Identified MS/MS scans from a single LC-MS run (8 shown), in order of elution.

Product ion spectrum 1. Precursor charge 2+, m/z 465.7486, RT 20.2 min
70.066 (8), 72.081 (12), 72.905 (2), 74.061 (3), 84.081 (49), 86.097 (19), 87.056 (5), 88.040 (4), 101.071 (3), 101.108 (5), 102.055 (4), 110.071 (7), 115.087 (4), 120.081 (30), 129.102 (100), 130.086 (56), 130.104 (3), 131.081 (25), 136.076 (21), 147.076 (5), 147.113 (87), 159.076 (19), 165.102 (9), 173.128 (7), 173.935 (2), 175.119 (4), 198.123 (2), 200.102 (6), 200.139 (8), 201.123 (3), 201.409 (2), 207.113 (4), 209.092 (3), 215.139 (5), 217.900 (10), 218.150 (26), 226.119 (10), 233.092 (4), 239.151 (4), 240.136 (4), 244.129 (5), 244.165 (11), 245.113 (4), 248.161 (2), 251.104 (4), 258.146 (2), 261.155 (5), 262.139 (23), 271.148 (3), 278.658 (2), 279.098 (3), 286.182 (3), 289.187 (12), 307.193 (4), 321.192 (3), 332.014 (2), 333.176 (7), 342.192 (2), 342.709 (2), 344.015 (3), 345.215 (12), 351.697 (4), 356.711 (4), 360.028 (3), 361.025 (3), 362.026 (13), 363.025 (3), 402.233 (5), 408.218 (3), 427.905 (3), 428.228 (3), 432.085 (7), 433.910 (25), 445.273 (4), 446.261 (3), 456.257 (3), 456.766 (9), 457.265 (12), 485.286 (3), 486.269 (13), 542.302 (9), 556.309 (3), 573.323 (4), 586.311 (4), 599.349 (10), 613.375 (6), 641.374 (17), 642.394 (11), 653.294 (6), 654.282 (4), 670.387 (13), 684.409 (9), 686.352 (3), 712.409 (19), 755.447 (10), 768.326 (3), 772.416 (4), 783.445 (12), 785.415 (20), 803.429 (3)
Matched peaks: 70.066 is P immonium | 72.081 is V immonium | 74.061 is T immonium | 84.081 is K-NH3 immonium | 101.071 is Q immonium | 101.108 is K immonium | 102.055 is E immonium | 129.102 is y1-H2O | 130.086 is y1-NH3 | 130.104 is y1-H2O iso1 | 131.081 is a2 | 147.113 is y1 | 159.076 is b2 | 248.161 is y2 | 278.658 is y5-NH3 2+ | 342.192 is y6-H2O 2+ | 345.215 is y3 | 573.323 is y5 | 772.416 is y7
Proposed sequence: SAAQVEPTK
Confidence: 95%
Other possibilities: none
Modifications: none
Formula: C39H67N11O15
Calculated monoisotopic mass: 929.4818 Da
Matched intensity: 40%
Measured neutral mass: 929.483 Da

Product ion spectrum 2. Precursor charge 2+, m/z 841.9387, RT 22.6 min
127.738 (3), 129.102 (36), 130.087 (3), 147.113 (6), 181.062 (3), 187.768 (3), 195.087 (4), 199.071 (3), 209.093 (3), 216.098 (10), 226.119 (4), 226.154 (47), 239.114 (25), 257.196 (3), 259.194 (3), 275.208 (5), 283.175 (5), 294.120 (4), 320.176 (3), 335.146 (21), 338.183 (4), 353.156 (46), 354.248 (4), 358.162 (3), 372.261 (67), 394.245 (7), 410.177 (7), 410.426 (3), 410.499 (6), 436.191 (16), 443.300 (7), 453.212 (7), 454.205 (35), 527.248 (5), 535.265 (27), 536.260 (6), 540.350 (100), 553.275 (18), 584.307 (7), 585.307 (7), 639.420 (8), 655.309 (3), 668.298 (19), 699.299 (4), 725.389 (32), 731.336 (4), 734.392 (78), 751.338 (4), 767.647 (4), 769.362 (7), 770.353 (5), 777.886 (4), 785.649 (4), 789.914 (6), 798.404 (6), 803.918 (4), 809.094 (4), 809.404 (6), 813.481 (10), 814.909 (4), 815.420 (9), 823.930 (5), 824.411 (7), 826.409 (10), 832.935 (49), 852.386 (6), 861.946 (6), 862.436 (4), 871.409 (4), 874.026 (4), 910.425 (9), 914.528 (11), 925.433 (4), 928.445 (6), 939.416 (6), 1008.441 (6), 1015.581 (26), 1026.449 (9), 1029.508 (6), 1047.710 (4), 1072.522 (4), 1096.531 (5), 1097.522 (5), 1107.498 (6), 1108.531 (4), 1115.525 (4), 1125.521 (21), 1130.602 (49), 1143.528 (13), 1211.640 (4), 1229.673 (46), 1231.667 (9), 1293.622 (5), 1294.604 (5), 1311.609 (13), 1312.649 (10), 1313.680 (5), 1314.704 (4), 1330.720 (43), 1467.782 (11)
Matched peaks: 129.102 is y1-H2O | 130.087 is y1-NH3 | 147.113 is y1 | 199.071 is b2-NH3 | 216.098 is b2 | 226.154 is int PK | 239.114 is int HT | 257.196 is y2-H2O | 275.208 is y2 | 335.146 is b3-H2O | 338.183 is int HTV | 353.156 is b3 | 354.248 is y3-H2O | 372.261 is y3 | 394.245 is int PAPK | 436.191 is b4-H2O | 443.300 is y4 | 453.212 is int HTVD | 454.205 is b4 | 535.265 is b5-H2O | 540.350 is y5 | 553.275 is b5 | 639.420 is y6 | 668.298 is b6 | 725.389 is y14-H2O 2+ | 734.392 is y14 2+ | 751.338 is b7-H2O | 789.914 is y15-NH3 2+ | 813.481 is y8 | 832.935 is precursor-H2O 2+ | 852.386 is b8-H2O | 914.528 is y9 | 939.416 is b9-H2O | 1015.581 is y10 | 1026.449 is b10-H2O | 1115.525 is a11 | 1125.521 is b11-H2O | 1130.602 is y11 | 1143.528 is b11 | 1229.673 is y12 | 1293.622 is b13-H2O | 1294.604 is b13-NH3 | 1311.609 is b13 | 1313.680 is y13-NH3 | 1330.720 is y13 | 1467.782 is y14
Proposed sequence: SQHTVDTTSSVPAPKK
Confidence: 99%
Other possibilities: none
Modifications: none
Formula: C71H119N21O26
Calculated monoisotopic mass: 1681.8635 Da
Matched intensity: 78%
Measured neutral mass: 1681.863 Da

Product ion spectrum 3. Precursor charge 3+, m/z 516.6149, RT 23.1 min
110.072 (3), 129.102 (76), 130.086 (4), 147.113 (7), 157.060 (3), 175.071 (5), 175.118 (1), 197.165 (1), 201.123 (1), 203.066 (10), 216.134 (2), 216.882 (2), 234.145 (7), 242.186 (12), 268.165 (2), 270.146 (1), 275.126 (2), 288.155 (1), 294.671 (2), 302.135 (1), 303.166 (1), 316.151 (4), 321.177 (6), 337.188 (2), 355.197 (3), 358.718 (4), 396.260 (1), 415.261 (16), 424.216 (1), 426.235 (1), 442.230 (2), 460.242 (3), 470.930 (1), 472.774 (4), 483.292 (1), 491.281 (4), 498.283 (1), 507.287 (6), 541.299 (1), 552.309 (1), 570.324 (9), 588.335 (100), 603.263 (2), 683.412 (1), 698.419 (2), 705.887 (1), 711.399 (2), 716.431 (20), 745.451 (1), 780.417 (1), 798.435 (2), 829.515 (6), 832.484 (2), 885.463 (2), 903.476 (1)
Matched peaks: 110.072 is H immonium | 175.118 is y1 | 275.126 is b2 | 302.135 is b5 2+ | 470.930 is y12 3+ | 603.263 is b5 | 705.887 is y12 2+ | 745.451 is y6 | 832.484 is y7
Proposed sequence: HHQEALSTKEVIR
Confidence: 90%
Other possibilities: none
Modifications: none
Formula: C66H110N22O21
Calculated monoisotopic mass: 1546.8216 Da
Matched intensity: 4%
Measured neutral mass: 1546.823 Da

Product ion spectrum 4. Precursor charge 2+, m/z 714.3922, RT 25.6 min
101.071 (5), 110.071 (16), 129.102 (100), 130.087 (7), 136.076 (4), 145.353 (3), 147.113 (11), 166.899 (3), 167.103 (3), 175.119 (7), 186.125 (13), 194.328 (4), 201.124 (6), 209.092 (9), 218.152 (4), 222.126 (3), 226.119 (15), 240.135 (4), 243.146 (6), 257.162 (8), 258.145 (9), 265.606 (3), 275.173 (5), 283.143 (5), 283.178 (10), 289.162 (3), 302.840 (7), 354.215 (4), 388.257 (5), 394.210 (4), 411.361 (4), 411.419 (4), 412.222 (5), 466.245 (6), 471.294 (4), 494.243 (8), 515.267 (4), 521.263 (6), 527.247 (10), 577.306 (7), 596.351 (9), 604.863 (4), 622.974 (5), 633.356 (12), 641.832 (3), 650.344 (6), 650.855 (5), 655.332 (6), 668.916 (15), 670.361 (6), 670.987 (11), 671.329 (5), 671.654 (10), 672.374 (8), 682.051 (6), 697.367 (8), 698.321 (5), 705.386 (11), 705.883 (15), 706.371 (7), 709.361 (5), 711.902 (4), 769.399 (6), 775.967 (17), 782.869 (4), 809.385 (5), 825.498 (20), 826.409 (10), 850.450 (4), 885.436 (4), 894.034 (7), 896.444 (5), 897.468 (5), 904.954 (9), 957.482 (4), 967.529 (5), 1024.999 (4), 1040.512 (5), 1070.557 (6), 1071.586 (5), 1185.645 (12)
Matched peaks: 101.071 is Q immonium | 110.071 is H immonium | 129.102 is y1-H2O | 130.087 is y1-NH3 | 147.113 is y1 | 226.119 is b2-NH3 | 243.146 is b2 | 257.162 is y2-H2O | 258.145 is y2-NH3 | 275.173 is y2 | 388.257 is y3 | 577.306 is b10 2+ | 641.832 is y11-NH3 2+ | 650.344 is y11 2+ | 705.386 is precursor-H2O 2+ | 705.883 is precursor-NH3 2+ | 967.529 is y8 | 1040.512 is b9 | 1185.645 is y10
Proposed sequence: KNFASNHIQLQK
Confidence: 99%
Other possibilities: none
Modifications: none
Formula: C63H102N20O18
Calculated monoisotopic mass: 1426.7681 Da
Matched intensity: 39%
Measured neutral mass: 1426.770 Da

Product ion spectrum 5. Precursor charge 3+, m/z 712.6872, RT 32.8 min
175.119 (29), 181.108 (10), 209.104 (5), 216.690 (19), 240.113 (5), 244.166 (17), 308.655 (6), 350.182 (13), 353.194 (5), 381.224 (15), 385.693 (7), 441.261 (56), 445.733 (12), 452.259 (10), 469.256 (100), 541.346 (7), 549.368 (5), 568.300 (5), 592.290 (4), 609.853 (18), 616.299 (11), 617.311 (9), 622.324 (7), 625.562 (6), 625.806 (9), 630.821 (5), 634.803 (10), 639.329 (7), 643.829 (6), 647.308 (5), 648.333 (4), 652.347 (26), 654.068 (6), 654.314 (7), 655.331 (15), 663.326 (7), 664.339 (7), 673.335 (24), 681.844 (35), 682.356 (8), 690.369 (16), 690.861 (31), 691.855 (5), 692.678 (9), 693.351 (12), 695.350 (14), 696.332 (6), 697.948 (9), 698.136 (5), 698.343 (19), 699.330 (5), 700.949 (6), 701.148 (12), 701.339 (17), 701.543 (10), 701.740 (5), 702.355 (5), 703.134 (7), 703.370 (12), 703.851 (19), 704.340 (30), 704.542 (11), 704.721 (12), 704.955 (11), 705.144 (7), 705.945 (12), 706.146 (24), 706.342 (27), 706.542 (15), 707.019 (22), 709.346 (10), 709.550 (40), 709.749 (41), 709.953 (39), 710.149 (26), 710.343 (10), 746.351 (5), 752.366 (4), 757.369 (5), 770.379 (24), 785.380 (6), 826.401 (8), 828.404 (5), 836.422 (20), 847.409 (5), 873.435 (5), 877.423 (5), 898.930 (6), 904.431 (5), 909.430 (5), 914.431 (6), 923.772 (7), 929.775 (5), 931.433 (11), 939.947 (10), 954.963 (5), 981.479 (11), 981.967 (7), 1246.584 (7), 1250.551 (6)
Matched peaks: 175.119 is y1 | 445.733 is b8 2+ | 568.300 is y5 | 707.019 is precursor-NH3 3+ | 847.409 is y15 2+ | 873.435 is b8-NH3 | 877.423 is b16 2+ | 904.431 is y16 2+ | 931.433 is y8 | 939.947 is y17 2+ | 981.479 is b18 2+ | 1246.584 is y11
Proposed sequence: TRANFGSRPFAYAEGQAHR
Confidence: 90%
Other possibilities: none
Modifications: none
Formula: C93H138N32O27
Calculated monoisotopic mass: 2135.0409 Da
Matched intensity: 10%
Measured neutral mass: 2135.040 Da

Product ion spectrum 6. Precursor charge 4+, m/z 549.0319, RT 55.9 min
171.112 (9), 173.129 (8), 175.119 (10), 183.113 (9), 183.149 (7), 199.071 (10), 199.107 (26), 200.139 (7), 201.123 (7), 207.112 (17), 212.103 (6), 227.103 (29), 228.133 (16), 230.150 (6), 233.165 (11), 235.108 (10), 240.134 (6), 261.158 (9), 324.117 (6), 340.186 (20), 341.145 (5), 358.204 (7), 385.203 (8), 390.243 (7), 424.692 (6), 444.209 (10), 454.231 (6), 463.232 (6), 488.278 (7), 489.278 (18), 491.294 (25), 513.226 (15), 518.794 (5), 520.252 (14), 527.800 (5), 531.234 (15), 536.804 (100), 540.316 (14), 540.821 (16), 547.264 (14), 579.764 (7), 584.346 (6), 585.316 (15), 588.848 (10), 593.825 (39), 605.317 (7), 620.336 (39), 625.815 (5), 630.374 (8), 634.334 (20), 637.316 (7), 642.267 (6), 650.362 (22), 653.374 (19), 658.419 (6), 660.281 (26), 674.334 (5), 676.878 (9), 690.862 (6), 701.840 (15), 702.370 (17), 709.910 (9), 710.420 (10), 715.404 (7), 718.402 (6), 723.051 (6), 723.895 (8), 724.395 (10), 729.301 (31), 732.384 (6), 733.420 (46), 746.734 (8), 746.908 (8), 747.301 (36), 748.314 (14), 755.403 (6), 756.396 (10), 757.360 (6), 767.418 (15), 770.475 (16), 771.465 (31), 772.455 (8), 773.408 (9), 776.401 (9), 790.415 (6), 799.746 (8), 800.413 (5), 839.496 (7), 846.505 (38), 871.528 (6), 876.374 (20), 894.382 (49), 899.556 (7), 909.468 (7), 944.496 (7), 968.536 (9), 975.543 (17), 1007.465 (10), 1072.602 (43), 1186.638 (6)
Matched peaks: 199.107 is int PE-CO | 200.139 is int LN-CO | 207.112 is int SF-CO | 212.103 is int NP | 227.103 is int PE | 228.133 is int LN | 233.165 is int FL-CO | 235.108 is int SF | 261.158 is int FL | 340.186 is int PEL | 341.145 is int NPE | 358.204 is y9 3+ | 390.243 is y3 | 444.209 is b4 | 454.231 is int LNPE | 488.278 is y8 2+ | 491.294 is y4 | 513.226 is b5-H2O | 527.800 is y9-H2O 2+ | 531.234 is b5 | 536.804 is y9 2+ | 585.316 is y10-NH3 2+ | 593.825 is y10 2+ | 620.336 is y5 | 642.267 is b6-H2O | 650.362 is y11 2+ | 660.281 is b6 | 715.404 is y6-H2O | 723.895 is y12 2+ | 724.395 is y12 2+ iso1 | 729.301 is b7-H2O | 733.420 is y6 | 767.418 is y13 2+ | 846.505 is y7 | 876.374 is b8-H2O | 894.382 is b8 | 975.543 is y8 | 1007.465 is b9 | 1072.602 is y9 | 1186.638 is y10
Proposed sequence: KGEESESFLNPELLETSRK
Confidence: 99%
Other possibilities: none
Modifications: none
Formula: C94H153N25O35
Calculated monoisotopic mass: 2192.0961 Da
Matched intensity: 58%
Measured neutral mass: 2192.098 Da

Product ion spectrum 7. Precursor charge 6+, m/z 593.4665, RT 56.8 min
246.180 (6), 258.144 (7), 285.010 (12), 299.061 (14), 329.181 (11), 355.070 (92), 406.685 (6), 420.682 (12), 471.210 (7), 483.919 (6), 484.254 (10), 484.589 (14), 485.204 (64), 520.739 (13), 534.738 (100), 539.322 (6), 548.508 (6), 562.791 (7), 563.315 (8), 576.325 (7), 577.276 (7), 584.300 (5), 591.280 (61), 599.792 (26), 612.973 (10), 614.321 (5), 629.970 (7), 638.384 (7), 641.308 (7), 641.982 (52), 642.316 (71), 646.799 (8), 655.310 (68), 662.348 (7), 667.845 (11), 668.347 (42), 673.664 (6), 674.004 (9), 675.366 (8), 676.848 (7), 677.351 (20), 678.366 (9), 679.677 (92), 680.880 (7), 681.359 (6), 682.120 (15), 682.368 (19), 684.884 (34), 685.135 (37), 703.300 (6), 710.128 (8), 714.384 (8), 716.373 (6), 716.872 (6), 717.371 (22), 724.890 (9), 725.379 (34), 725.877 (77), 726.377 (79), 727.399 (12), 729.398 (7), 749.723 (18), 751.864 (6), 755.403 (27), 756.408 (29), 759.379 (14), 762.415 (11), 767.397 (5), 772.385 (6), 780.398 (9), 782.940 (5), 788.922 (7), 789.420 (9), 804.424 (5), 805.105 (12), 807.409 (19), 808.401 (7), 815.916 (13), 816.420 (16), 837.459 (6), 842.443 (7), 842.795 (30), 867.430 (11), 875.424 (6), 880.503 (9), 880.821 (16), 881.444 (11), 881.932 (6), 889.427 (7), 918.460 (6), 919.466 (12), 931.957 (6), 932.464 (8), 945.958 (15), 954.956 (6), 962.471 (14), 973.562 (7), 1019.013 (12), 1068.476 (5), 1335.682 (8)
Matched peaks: 258.144 is y2-H2O | 329.181 is int LGTG | 420.682 is b7 2+ | 485.204 is b8 2+ | 534.738 is b9 2+ | 591.280 is b10 2+ | 612.973 is y17 3+ | 641.982 is y18 3+ | 642.316 is y18 3+ iso1 | 646.799 is b11-NH3 2+ | 655.310 is b11 2+ | 679.677 is y19 3+ | 703.300 is b6 | 717.371 is y20 3+ | 749.723 is y21 3+ | 751.864 is b13-NH3 2+ | 767.397 is y14 2+ | 808.401 is b14-NH3 2+ | 962.471 is y18 2+ | 1019.013 is y19 2+ | 1068.476 is b9
Proposed sequence: REDQSSHEVLQPLLSSSEGRPFRLGTGANMEK
Confidence: 90%
Other possibilities: none
Modifications: none
Formula: C149H243N47O52S
Calculated monoisotopic mass: 3554.7536 Da
Matched intensity: 37%
Measured neutral mass: 3554.755 Da

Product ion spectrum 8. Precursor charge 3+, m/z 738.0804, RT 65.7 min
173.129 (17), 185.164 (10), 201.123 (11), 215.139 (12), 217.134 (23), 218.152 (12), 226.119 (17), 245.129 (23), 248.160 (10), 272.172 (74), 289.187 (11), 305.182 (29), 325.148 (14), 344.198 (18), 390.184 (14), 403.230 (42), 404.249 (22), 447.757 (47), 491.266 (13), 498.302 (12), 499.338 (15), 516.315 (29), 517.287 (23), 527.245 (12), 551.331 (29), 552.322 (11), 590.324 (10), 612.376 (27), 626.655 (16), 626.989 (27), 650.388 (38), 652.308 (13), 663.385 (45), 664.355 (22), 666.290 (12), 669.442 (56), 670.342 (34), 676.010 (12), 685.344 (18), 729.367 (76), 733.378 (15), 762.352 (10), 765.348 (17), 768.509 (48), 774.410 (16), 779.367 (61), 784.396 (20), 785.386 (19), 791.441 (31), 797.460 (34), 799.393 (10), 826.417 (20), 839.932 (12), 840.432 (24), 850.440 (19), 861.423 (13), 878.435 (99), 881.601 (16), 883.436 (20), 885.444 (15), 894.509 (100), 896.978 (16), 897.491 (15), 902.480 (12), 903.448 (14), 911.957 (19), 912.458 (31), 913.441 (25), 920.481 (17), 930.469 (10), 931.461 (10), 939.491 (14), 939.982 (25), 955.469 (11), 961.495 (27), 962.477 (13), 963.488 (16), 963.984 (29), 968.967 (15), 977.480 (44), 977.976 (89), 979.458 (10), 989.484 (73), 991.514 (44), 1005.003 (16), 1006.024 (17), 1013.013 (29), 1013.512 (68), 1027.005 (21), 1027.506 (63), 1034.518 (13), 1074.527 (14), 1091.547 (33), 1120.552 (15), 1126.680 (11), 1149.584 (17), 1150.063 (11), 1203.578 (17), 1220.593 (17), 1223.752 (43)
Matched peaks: 499.338 is y4 | 517.287 is b4 | 612.376 is y12 2+ | 669.442 is y6 | 729.367 is b6 | 768.509 is y7 | 791.441 is y15-NH3 2+ | 826.417 is b7 | 881.601 is y8 | 896.978 is b17-H2O 2+ | 961.495 is a8 | 989.484 is b8 | 1126.680 is y11 | 1223.752 is y12
Proposed sequence: RFNVPDPYPGSTLVGLPRVK
Confidence: 90%
Other possibilities: none
Modifications: none
Formula: C102H162N28O27
Calculated monoisotopic mass: 2211.2164 Da
Matched intensity: 19%
Measured neutral mass: 2211.219 Da
Probable co-eluting peptide: LGEHNIDVLEGNEQFINAAK [z=3] - 289.187 is y3 | 403.230 is y4 | 516.315 is y5 | 663.385 is y6 | 779.367 is b7 | 878.435 is b8 | 920.481 is y8 | 991.514 is b9 | 1091.547 is y10 | 1220.593 is y11

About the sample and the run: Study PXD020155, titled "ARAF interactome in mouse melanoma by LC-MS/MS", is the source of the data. The sample was prepared from Mus musculus. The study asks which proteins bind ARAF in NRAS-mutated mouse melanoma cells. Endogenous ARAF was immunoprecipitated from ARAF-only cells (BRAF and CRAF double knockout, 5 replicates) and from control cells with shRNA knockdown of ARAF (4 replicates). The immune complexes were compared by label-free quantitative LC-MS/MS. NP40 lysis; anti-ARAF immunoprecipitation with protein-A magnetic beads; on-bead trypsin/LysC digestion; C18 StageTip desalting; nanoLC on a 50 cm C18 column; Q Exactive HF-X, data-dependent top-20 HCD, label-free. Experimental condition: strain: NRAS-mutated mouse melanoma cells; material: cultured melanoma cells; medium: HAM F-12 with 10% fetal bovine serum; extract: anti-ARAF immunoprecipitation, on-bead tryptic digest. Digested with trypsin. Instrument = Q Exactive HF-X; fragmentation = HCD.